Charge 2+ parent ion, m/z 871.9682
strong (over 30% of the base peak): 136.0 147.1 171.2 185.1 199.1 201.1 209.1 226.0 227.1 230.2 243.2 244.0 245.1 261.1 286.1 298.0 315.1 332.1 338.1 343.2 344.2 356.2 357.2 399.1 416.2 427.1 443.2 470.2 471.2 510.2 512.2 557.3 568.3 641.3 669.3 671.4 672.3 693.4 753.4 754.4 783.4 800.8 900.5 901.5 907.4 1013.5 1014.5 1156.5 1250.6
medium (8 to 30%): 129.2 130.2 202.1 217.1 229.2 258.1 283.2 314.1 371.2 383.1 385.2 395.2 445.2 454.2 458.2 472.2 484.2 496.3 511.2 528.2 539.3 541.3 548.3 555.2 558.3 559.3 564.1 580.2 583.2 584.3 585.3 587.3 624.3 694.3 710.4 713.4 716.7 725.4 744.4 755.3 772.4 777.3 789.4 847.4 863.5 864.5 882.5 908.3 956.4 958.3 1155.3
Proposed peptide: NKIDSLTQIIDGLANQ
Probability: 99%
Elemental formula: C74H127N21O27
Monoisotopic mass: 1741.9210 Da
Matched intensity: 26%
Bond coverage: 11 of 15
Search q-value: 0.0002
Protein's organism: Trichodesmium erythraeum
Measured neutral mass: 1741.922 Da
Residues whose order the peaks leave open: N1-K2, D4-S5, I10-G12
Explained peaks:
| m/z | ion |
|---|---|
| 147.1 | y1 |
| 243.2 | b2 |
| 261.1 | y2 |
| 314.1 | y3-H2O |
| 332.1 | y3 |
| 356.2 | b3 |
| 445.2 | y4 |
| 454.2 | b4-NH3 |
| 484.2 | y5-H2O |
| 541.3 | b5-NH3 |
| 558.3 | b5 |
| 671.4 | b6 |
| 713.4 | y7-NH3 |
| 744.4 | a7 |
| 754.4 | b7-H2O |
| 772.4 | b7 |
| 882.5 | b8-H2O |
| 900.5 | b8 |
| 901.5 | b8 isotope |
| 1013.5 | b9 |
| 1014.5 | b9 isotope |

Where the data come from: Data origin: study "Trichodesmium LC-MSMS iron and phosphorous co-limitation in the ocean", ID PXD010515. Derived from Trichodesmium erythraeum IMS101. The proteins underwent trypsin digestion. MS used: Orbitrap Fusion. Fragment tolerance: 0.5 m/z.